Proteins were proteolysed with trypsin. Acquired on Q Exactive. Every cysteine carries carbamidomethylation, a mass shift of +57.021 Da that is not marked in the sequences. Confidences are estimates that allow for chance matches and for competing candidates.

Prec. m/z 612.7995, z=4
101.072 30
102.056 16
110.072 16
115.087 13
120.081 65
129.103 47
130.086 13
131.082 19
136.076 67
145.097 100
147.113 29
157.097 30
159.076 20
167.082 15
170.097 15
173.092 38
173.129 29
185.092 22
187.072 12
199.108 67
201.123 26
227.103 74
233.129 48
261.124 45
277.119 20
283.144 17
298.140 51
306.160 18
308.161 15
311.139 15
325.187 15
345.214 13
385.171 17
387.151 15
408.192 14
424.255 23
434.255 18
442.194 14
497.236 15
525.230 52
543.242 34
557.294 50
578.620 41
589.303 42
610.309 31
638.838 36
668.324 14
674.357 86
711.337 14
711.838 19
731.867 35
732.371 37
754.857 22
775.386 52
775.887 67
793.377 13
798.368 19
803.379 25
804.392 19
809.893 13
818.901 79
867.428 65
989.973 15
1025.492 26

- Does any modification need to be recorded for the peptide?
  No.

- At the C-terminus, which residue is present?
  The residue is lysine (K).

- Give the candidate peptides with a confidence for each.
  TAPEASGTPSSDAVSRLEEEMRK [99%]

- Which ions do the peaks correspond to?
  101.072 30 ?
102.056 16 E immonium
110.072 16 ?
115.087 13 ?
120.081 65 ?
129.103 47 y1-H2O
130.086 13 y1-NH3
131.082 19 ?
136.076 67 ?
145.097 100 a2
147.113 29 y1
157.097 30 ?
159.076 20 ?
167.082 15 ?
170.097 15 ?
173.092 38 b2
173.129 29 ?
185.092 22 ?
187.072 12 ?
199.108 67 ?
201.123 26 ?
227.103 74 ?
233.129 48 ?
261.124 45 ?
277.119 20 ?
283.144 17 ?
298.140 51 internal APE
306.160 18 ?
308.161 15 ?
311.139 15 ?
325.187 15 ?
345.214 13 ?
385.171 17 internal PEAS
387.151 15 internal PSSD
408.192 14 ?
424.255 23 ?
434.255 18 y3
442.194 14 internal PEASG
497.236 15 ?
525.230 52 ?
543.242 34 internal PEASGT
557.294 50 ?
578.620 41 y15 3+
589.303 42 y9 2+
610.309 31 ?
638.838 36 y10 2+
668.324 14 ?
674.357 86 y11 2+
711.337 14 ?
711.838 19 ?
731.867 35 y12 2+
732.371 37 y12 2+ isotope
754.857 22 ?
775.386 52 y13 2+
775.887 67 y13 2+ isotope
793.377 13 ?
798.368 19 ?
803.379 25 y6-H2O
804.392 19 ?
809.893 13 y14-H2O 2+
818.901 79 y14 2+
867.428 65 y15 2+
989.973 15 y18 2+
1025.492 26 y19 2+

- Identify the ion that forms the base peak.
  For m/z 145.097, the assignment is a2: the first 2 residues (TA), charge 1+, minus CO.